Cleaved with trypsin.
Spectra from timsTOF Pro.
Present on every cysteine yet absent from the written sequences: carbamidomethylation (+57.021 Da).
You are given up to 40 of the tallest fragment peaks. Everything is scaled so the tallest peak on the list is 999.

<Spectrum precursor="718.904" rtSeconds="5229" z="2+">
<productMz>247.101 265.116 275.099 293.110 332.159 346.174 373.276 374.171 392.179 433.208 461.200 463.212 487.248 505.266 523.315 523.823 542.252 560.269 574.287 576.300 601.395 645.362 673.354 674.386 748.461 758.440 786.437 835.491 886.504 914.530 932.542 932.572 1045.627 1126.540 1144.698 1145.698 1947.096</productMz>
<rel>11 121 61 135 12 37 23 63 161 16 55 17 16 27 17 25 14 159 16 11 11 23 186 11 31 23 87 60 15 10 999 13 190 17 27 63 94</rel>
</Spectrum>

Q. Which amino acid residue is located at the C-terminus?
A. Lysine [K].

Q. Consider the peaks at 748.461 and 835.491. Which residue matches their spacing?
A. That is a gap of 87.030, so it matches serine (S) (residue mass 87.032).

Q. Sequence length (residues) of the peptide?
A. The peptide is 12 residues long.

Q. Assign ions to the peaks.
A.
373.276 y3
601.395 y5
748.461 y6
835.491 y7
932.542 y8
1045.627 y9
523.315 y9++
1144.698 y10
293.110 b2
392.179 b3
505.266 b4
914.530 y8-H2O
275.099 b2-H2O
374.171 b3-H2O
487.248 b4-H2O
265.116 a2
332.159 PSF internal
461.200 PSFE internal
560.269 PSFEV internal
673.354 PSFEVI internal

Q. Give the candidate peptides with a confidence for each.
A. EYVLPSFEVILK
Assignment confidence: confident
Not ruled out: none

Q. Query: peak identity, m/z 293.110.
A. The signal at m/z 293.110 is annotated b2: the first 2 residues (EY), charge 1+.

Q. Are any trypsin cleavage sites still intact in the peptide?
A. None present.

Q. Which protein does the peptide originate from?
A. Complement C3 (GSONMT00020946001, A0A060XVF4, Oncorhynchus mykiss), residues 220 to 231 (shared; other genes: 2).